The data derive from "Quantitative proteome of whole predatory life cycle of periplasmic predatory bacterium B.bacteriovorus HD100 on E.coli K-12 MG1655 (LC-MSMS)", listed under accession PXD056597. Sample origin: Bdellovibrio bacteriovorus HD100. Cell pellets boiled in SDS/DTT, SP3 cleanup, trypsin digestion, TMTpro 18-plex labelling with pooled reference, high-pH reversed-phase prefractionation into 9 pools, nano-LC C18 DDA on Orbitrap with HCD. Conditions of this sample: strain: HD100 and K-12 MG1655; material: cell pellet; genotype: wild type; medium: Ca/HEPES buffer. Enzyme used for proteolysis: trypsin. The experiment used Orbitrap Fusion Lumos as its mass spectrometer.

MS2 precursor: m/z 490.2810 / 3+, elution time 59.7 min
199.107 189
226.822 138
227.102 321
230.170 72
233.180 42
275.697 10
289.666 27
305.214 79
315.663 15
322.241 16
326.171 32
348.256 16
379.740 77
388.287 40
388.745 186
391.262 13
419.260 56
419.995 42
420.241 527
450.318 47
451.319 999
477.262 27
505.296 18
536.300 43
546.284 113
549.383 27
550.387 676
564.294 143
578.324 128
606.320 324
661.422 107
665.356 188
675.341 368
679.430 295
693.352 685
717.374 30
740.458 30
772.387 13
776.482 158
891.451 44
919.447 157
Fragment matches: [(451.319, "y_1"), (550.387, "y_2"), (275.697, "y_2++"), (679.430, "y_3"), (776.482, "y_4"), (388.745, "y_4++"), (420.241, "b_1"), (606.320, "b_2"), (693.352, "b_3"), (919.447, "b_5"), (661.422, "y_3-H2O"), (379.740, "y_4-H2O++"), (675.341, "b_3-H2O"), (772.387, "b_4-H2O"), (578.324, "a_2"), (665.356, "a_3"), (891.451, "a_5"), (199.107, "int. PE-CO"), (227.102, "int. PE"), (326.171, "int. PEV"), (305.214, "intact tag")]
Putative peptide: (tmtpro)-DWSPEVK(tmtpro) 99%
Molecular formula: C55[13C]14H107N11[15N]4O19 | Calculated monoisotopic mass: 1467.8219 Da | Matched intensity: 85% | Taxon: Bdellovibrio bacteriovorus